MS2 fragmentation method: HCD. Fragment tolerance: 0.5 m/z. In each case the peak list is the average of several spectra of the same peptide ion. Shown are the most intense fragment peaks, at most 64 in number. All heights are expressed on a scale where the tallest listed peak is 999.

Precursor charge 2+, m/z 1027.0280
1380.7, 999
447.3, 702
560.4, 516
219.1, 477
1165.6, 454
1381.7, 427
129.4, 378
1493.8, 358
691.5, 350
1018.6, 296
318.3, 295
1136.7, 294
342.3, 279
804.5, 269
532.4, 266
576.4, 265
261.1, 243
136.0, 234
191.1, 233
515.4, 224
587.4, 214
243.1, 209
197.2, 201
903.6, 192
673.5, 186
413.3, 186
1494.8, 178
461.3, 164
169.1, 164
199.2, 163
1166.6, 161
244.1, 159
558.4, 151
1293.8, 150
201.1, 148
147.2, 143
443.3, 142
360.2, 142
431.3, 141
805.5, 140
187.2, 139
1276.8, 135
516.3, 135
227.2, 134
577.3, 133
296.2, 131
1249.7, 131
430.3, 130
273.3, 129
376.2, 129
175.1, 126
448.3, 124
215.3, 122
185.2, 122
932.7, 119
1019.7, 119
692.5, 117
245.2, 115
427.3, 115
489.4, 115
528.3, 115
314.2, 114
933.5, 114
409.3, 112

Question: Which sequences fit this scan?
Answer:
1) AFVELISQFDVLDESVNK	0.98

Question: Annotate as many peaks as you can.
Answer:
  147.2 y1
  191.1 a2
  201.1 b2-H2O
  219.1 b2
  243.1 y2-H2O
  261.1 y2
  318.3 b3
  342.3 y3-H2O
  360.2 y3
  430.3 y4-NH3 or b4-NH3
  447.3 y4 or b4
  532.4 a5
  558.4 y5-H2O
  560.4 b5
  576.4 y5
  577.3 y5 isotope
  673.5 b6
  691.5 y6
  692.5 y6 isotope
  804.5 y7
  805.5 y7 isotope
  903.6 y8
  1165.6 y10
  1166.6 y10 isotope
  1249.7 b11
  1293.8 y11
  1380.7 y12
  1381.7 y12 isotope
  1493.8 y13
  1494.8 y13 isotope

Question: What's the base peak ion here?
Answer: At m/z 1380.7 the ion is y12, which denotes the last 12 residues (SQFDVLDESVNK), charge 1+.

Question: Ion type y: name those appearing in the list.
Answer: y1, y2, y3, y5, y6, y7, y8, y10, y11, y12 and y13.

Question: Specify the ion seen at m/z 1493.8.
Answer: m/z: 1493.8 | Ion: y13 | Description: the last 13 residues (ISQFDVLDESVNK), charge 1+

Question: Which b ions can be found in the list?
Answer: b2, b3, b5, b6 and b11.